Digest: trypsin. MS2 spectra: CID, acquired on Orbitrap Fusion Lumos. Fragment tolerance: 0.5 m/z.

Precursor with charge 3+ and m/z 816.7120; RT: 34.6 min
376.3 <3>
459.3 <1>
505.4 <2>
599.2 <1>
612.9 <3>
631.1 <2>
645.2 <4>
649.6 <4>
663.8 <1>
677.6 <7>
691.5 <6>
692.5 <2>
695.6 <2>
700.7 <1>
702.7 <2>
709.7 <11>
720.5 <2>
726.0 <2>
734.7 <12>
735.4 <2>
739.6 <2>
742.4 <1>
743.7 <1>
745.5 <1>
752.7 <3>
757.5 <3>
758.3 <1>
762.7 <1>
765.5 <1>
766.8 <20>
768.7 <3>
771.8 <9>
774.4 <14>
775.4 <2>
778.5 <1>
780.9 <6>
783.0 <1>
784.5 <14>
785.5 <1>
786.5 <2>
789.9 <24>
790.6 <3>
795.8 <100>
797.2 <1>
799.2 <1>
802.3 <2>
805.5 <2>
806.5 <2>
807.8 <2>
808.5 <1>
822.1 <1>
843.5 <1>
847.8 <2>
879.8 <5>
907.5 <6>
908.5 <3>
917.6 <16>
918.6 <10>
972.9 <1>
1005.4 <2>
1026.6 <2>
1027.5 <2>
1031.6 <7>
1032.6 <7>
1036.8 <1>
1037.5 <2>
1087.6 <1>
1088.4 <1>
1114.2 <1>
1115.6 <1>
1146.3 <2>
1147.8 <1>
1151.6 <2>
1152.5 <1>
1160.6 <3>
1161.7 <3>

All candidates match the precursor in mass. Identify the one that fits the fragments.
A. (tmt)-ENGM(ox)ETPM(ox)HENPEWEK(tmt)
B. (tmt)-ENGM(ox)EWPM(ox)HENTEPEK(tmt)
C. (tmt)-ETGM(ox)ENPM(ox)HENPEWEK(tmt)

Candidate A.

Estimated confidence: firm, 99%
Annotation:
- 376.3: y1+ +K(tmt)
- 505.4: y2+ +E
- 691.5: y3+ +W
- 917.6: y5+ +PE
- 1031.6: y6+ +N
- 1160.6: y7+ +E
- 649.6: y8++ +H
- 771.8: y10++ +PM(ox)
- 907.5: b6+
- 709.7: b10++
- 766.8: b11++ +N
- 692.5: y3+ iso1
- 908.5: b6+ iso1
- 918.6: y5+ iso1
- 1161.7: y7+ iso1